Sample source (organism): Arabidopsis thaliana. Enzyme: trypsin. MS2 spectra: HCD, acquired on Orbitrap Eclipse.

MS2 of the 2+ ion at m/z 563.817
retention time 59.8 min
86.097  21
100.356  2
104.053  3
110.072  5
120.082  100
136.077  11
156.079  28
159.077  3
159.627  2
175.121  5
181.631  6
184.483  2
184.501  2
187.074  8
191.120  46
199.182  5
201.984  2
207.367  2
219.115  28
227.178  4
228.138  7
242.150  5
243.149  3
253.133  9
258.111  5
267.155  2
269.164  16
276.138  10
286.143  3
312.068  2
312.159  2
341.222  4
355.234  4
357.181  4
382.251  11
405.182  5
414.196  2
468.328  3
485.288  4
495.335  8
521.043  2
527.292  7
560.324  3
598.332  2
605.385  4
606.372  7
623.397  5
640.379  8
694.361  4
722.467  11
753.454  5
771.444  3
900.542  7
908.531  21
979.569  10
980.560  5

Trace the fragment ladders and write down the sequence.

The precursor is at m/z 563.817, its charge is 2+, and its neutral mass is 1125.619 Da.

y series, C-terminal residue first, counted from water plus a proton (19.018):
y1 156.079: +137.061 = H
y2 269.164: +113.085 = L/I
y3 382.251: +113.087 = L/I
y4 495.335: +113.084 = L/I
y5 623.397: +128.062 = Q
y6 722.467: +99.070 = V
y ion 908.531: +186.064 = maybe W, or A + D, or E + G; order not shown
y ion 979.569: +71.038 = A
Taking the last y ion from MH+ leaves 147.06 = F

b ions in order from the N-terminus, measured from a proton (1.007):
b2 219.115: +218.108 = maybe A + F; order not shown
b3 276.138: +57.023 = G
b4 405.182: +129.044 = E

This spectrum was matched to FAGEVQLLLH, which has a computed mass of 1125.618 Da. Caveat: nothing in these steps tells L from I.

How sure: 99%
Annotation: imm(L/I) = 86.097 | imm(H) = 110.072 | imm(F) = 120.082 | y1 = 156.079 | internal GE-CO = 159.077 | internal GE = 187.074 | a2 = 191.120 | internal LL-CO = 199.182 | b2 = 219.115 | internal LL = 227.178 | internal VQ = 228.138 | internal AGE = 258.111 | y2 = 269.164 | b3 = 276.138 | internal GEV = 286.143 | internal VQL = 341.222 | internal EVQ = 357.181 | y3 = 382.251 | b4 = 405.182 | internal QLLL = 468.328 | y4 = 495.335 | y5-NH3 = 606.372 | y5 = 623.397 | y6 = 722.467 | y8 = 908.531 | y9 = 979.569